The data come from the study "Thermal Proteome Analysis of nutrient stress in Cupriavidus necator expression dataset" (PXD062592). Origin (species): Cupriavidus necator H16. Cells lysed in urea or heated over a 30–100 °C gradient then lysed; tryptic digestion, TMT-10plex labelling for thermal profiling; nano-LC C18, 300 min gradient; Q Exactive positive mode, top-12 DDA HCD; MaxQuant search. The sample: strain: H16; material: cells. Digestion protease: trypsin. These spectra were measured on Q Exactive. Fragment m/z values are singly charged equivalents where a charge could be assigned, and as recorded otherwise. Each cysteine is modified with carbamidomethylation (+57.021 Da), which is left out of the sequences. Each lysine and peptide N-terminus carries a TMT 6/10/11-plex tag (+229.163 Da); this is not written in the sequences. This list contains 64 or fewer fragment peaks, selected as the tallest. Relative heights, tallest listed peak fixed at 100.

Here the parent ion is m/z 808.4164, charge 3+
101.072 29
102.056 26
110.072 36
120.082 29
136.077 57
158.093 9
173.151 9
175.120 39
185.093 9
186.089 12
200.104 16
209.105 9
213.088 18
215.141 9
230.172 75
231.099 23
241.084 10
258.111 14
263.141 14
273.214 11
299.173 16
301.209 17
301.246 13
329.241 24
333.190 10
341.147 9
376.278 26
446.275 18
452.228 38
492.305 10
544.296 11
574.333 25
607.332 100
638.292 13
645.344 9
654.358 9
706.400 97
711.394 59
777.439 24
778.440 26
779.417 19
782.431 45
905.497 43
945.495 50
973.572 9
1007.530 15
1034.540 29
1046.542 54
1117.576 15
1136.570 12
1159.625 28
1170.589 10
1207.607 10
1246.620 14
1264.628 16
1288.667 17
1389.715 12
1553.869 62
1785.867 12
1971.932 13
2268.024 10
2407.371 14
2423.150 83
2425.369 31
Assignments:
101.072 imm(Q)
102.056 imm(E)
110.072 imm(H)
136.077 imm(Y)
158.093 y1-NH3
175.120 y1
200.104 internal AQ
209.105 internal AH
213.088 internal ET-H2O
215.141 internal LT
230.172 whole tag
231.099 internal ET
258.111 internal QE
299.173 internal VAQ
301.246 a1
329.241 b1
333.190 y3
446.275 y4
492.305 b2
574.333 y5
607.332 b3
706.400 b4
711.394 y6
777.439 b5
782.431 y7
905.497 b6
945.495 y8
1034.540 b7
1046.542 y9
1117.576 b8-H2O
1159.625 y10
1246.620 b9-H2O
1264.628 b9
1288.667 y11
1389.715 y12
Matches:
* VYDVAQETELTYAHQLSAR: confident
Modifications: only the fixed ones
Calculated mass: 2422.2331 Da
Error: -2.4 ppm
Share of listed intensity explained: 66%
Bond coverage: 17 of 18
From protein: L-threonine dehydratase (ilvA, Q0KEJ4)
Position in protein: 20-38
Organism: Cupriavidus necator